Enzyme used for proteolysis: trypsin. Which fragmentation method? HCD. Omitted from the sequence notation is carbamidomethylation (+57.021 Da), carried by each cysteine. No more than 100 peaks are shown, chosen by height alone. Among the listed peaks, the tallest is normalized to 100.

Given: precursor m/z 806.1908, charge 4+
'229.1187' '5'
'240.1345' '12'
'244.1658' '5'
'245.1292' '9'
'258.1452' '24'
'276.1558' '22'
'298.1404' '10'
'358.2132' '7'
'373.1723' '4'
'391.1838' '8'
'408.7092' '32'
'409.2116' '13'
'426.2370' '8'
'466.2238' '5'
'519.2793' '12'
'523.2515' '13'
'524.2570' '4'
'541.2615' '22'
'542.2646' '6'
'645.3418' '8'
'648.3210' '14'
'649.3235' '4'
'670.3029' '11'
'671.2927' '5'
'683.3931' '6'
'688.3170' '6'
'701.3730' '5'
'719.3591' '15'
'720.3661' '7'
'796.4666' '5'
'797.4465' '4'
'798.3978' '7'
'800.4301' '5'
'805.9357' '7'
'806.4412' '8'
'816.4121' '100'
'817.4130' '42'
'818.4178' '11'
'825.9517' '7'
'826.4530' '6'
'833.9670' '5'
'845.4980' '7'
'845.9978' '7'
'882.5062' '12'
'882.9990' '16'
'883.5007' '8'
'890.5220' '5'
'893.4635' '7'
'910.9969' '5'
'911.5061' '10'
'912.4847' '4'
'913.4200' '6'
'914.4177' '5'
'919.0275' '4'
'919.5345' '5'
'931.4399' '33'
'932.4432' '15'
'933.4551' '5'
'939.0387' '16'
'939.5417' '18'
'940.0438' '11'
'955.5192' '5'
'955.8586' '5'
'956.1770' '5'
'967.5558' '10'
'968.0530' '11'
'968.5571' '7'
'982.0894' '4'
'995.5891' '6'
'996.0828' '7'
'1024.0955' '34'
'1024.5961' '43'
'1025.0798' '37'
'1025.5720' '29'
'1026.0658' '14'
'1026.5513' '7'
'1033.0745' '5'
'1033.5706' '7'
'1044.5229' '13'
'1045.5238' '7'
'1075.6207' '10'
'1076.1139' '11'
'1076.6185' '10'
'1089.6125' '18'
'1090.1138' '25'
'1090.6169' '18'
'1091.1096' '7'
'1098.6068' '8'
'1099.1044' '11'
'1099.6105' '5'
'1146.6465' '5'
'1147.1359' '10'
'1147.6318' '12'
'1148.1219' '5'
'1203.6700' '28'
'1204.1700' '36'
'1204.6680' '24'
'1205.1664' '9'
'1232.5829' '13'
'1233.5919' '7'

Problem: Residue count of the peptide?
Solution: 28 amino acid residues.

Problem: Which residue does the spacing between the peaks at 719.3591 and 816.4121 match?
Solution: Gap 97.0530: proline (P), residue mass 97.0528.

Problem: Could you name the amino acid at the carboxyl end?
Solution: It is lysine (K).

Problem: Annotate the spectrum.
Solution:
816.4121	y_7
1024.5961	b_18²⁺ isotope
817.4130	y_7 isotope
1204.1700	b_21²⁺ isotope
1024.0955	b_18²⁺
931.4399	y_8
408.7092	y_7²⁺
1203.6700	b_21²⁺
1090.1138	b_19²⁺ isotope
1204.6680	b_21²⁺ 2nd isotope
258.1452	y_2-H2O
541.2615	int PAEKD
276.1558	y_2
1089.6125	b_19²⁺
1090.6169	b_19²⁺ 2nd isotope
939.5417	b_16²⁺ isotope
939.0387	b_16²⁺
719.3591	y_6
932.4432	y_8 isotope
648.3210	y_5
1044.5229	y_9
409.2116	y_7²⁺ isotope
1232.5829	y_11
519.2793	y_4
882.5062	b_15²⁺
1147.6318	y_20-H2O²⁺ isotope
818.4178	y_7 2nd isotope
940.0438	b_16²⁺ 2nd isotope
670.3029	int PAEKDE
298.1404	int PAE
1147.1359	y_20-H2O²⁺
245.1292	int PF
1205.1664	b_21²⁺ 3rd isotope
391.1838	y_3
426.2370	int PAEK
358.2132	b_3
798.3978	y_7-H2O
1233.5919	y_11 isotope
1045.5238	y_9 isotope
996.0828	b_17²⁺ isotope
1091.1096	b_19²⁺ 3rd isotope
825.9517	b_14²⁺
720.3661	y_6 isotope
995.5891	b_17²⁺
542.2646	int PAEKD isotope
826.4530	b_14²⁺ isotope
913.4200	y_8-H2O
796.4666	b_7
466.2238	y_8²⁺
955.5192	y_25³⁺
229.1187	int ID
914.4177	y_8-H2O isotope
955.8586	y_25³⁺ isotope
373.1723	y_3-H2O
649.3235	y_5 isotope

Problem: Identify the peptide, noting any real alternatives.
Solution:
* LPFPIIDDRNRELAILLGMLDPAEKDEK (very strong, 99%)